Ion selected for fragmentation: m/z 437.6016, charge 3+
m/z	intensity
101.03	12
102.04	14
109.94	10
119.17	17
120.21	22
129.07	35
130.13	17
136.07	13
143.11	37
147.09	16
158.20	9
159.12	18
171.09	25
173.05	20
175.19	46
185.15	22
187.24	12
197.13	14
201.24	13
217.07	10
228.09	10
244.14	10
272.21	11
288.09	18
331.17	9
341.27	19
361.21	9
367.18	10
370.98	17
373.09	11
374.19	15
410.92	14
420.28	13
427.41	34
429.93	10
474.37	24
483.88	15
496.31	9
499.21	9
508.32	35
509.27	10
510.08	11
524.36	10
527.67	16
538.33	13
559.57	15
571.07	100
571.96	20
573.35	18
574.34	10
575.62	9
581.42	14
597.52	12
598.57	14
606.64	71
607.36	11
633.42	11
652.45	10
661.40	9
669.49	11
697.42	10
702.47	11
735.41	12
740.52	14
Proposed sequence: VASSLLAAGPIRR
Match confidence: 0.99
Modifications: none
Chemical formula: C57H103N19O16
Monoisotopic mass: 1309.7830 Da
Share of listed intensity explained: 34%
Cleavages seen: 8 of 12
From protein: Uncharacterized protein (TGME49_203780, S8GE26)
Organism: Toxoplasma gondii
Neutral mass: 1309.783 Da
Interpreted peaks:
- 143.11: a2
- 171.09: b2
- 175.19: y1
- 331.17: y2
- 370.98: y7 2+
- 427.41: y8 2+
- 483.88: y9 2+
- 571.07: y11 2+
- 606.64: y12 2+
- 669.49: y6
- 740.52: y7

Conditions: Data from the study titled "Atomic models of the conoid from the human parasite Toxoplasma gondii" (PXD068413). Species: Toxoplasma gondii. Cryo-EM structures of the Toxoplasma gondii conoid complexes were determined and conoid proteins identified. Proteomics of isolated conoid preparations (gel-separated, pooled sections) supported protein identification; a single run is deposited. The sample was digested using trypsin. Recorded on Orbitrap Eclipse. Fragment tolerance: 0.5 m/z.